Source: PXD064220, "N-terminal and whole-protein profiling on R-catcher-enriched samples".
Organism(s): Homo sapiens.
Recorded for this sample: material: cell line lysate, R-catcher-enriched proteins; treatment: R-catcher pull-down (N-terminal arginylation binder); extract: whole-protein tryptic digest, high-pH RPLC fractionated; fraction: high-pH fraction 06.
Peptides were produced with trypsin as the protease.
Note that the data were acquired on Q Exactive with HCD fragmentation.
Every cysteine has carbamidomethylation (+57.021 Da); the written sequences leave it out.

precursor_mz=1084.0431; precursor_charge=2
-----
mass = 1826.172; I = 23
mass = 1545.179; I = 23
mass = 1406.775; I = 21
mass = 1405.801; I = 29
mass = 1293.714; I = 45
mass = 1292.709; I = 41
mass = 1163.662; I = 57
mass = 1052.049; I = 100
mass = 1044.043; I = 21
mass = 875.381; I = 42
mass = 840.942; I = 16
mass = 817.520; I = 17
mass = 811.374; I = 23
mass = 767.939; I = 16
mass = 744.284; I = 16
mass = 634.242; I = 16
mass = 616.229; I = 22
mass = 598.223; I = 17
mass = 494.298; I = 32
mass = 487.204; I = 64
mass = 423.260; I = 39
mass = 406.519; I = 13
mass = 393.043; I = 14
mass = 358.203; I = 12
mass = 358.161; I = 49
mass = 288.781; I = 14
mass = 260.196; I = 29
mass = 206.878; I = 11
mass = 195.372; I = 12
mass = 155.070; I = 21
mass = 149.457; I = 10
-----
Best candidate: (+27.99)-TDLEM(+15.99)QIEGLKEELAYLK
Certainty: probable, 90%
Mods: formylation on the N-terminus and oxidation on M5; Elemental formula: C95H155N21O34S; Calculated mass: 2166.0766 Da; Precursor mass error: -2.3 ppm; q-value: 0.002; Protein: Keratin, type I cytoskeletal 19 (KRT19, P08727); Position in protein: 198-215; Order not shown by the fragments: T1-L3, G9-L14, L17-K18
Fragment annotation:
260.196: y2
358.161: b3
423.260: y3
487.204: b4
494.298: y4
616.229: b5-H2O
634.242: b5
744.284: b6-H2O
840.942: y14(2+)
875.381: b7
1052.049: prec-CH4SO(2+)
1163.662: y10
1292.709: y11
1293.714: y11 iso1
1405.801: y12